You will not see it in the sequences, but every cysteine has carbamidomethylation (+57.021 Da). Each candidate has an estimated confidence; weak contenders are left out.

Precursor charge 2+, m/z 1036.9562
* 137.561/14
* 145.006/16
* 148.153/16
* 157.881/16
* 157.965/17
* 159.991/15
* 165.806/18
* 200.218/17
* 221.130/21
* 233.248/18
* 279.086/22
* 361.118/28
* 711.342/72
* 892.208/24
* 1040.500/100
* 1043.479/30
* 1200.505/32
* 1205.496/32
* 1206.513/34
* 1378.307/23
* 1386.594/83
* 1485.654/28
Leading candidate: VQCAEVWCPMTPEFYR
Reliability: 0.90
Runners-up: none close
Theoretical neutral mass: 2071.8954 Da; Share of listed intensity explained: 51%; Backbone bonds with an ion: 5 of 15; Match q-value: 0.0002; Neutral mass: 2071.898 Da
Ion assignments: 1040.500 -> y8+, 1386.594 -> y10+, 711.342 -> y5+, 1200.505 -> y9+, 1485.654 -> y11+, 361.118 -> internal-CAE

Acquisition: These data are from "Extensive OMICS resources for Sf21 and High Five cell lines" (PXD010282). Species in the dataset: Spodoptera frugiperda and Trichoplusia ni. Recorded for this sample: strain: High Five; material: cells; extract: tryptic peptides, high pH reversed-phase prefractionated; method: MaxQuant Andromeda peak list, HCD FTMS. Digest: trypsin. These are deconvoluted peaks, so an ion of higher charge, the precursor included, can appear at its 1+ m/z.